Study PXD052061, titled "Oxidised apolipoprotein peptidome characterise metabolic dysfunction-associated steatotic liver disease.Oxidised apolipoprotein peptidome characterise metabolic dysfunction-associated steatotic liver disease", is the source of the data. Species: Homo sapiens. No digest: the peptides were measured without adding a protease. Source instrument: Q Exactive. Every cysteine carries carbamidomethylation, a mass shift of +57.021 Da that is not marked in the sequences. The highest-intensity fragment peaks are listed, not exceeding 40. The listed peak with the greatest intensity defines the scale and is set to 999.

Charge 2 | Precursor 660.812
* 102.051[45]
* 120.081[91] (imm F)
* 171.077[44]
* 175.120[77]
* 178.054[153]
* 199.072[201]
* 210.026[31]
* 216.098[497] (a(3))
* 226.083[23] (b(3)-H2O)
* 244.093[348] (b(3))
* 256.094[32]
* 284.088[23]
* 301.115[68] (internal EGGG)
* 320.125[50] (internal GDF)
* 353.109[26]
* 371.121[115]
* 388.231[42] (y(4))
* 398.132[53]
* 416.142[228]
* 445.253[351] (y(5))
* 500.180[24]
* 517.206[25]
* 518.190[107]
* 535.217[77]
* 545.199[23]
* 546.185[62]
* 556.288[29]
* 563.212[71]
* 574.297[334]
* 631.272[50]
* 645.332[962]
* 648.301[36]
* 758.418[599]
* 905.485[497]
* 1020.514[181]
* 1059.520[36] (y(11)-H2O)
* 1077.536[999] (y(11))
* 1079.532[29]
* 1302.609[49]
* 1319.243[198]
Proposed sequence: GEGDFLAEGGGVRG
How sure: tentative
Alternatives: GEGDFLAGEGGVRG - speculative
These differ by one swap of neighbours.
Observed mass: 1319.609 Da